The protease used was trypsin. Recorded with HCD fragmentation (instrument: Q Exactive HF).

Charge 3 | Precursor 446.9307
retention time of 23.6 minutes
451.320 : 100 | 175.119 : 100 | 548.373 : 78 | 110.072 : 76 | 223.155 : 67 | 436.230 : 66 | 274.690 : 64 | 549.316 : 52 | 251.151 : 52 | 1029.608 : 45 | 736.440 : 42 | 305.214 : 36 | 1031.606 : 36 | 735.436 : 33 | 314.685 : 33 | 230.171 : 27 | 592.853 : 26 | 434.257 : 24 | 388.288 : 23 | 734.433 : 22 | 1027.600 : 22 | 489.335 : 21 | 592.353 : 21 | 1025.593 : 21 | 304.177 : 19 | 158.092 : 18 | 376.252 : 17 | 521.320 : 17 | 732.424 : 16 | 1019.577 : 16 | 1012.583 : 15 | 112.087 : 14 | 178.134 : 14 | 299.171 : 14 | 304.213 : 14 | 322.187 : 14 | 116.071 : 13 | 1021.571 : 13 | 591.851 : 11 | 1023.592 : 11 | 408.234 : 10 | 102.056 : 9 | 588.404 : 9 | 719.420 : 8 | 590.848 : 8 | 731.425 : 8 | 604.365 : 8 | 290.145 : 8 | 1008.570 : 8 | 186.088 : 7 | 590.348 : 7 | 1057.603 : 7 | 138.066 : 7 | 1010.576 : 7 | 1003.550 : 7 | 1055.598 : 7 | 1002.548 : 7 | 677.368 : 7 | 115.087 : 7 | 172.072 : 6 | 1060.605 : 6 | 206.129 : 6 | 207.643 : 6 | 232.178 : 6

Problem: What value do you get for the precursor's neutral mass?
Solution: It is 1337.770 Da, since (m/z − 1.00728) × 3 gives that value.

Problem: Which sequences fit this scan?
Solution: HIANLAGNPK[TMTpro]
How sure: 0.99

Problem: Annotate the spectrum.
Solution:
- 110.072: immonium H
- 158.092: internal AN-CO
- 172.072: internal GN
- 186.088: internal AN
- 223.155: a2+
- 251.151: b2+
- 274.690: y2++
- 299.171: internal IAN
- 304.177: b3-H2O+
- 305.214: cleaved tag
- 322.187: b3+
- 408.234: a4+
- 436.230: b4+
- 451.320: y1+
- 521.320: a5+
- 548.373: y2+
- 549.316: b5+
- 592.853: y9-NH3++
- 677.368: b7+

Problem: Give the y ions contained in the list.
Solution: y1 and y2.

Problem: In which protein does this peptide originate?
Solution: Bifunctional enolase 2/transcriptional activator (ENO2, P25696), residues 138 to 147 (not unique: other genes encoding it, 2).